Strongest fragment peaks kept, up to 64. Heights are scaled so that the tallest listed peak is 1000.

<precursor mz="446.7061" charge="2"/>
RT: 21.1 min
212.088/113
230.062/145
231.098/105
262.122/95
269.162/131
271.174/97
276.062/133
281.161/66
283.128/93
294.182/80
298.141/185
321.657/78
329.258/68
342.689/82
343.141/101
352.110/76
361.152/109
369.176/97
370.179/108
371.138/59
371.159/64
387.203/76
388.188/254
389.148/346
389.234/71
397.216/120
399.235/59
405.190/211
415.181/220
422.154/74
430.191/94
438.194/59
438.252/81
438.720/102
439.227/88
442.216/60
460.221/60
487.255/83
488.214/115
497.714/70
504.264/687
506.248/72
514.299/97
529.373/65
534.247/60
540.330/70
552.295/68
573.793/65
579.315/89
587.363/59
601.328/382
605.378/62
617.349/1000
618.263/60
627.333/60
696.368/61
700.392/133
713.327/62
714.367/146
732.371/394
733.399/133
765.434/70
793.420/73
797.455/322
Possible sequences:
  C(cam)DLVEEK - 0.85
  another sequence or form - 0.15
Mass error: -3.5 ppm; Explained intensity: 39%; Bonds covered: 4 of 6; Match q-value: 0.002; Source protein: Unconventional myosin-Ic (Myo1c, Q9WTI7); Taxon: Mus musculus; Neutral mass: 891.398 Da; Peptide ends: one end was not made by the enzyme; Residues the ladder does not order: E5-K7
Peak identities: 276.06 -> b2, 361.15 -> a3, 371.14 -> b3-H2O, 389.15 -> b3, 405.19 -> y3, 438.19 -> prec-NH3++, 460.22 -> a4, 488.21 -> b4, 504.26 -> y4, 617.35 -> y5, 714.37 -> y6-H2O, 732.37 -> y6

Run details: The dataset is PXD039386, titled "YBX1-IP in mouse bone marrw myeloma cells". Sample: Mus musculus. The proteins underwent trypsin digestion. Acquisition details: instrument Q Exactive HF, fragmentation CID.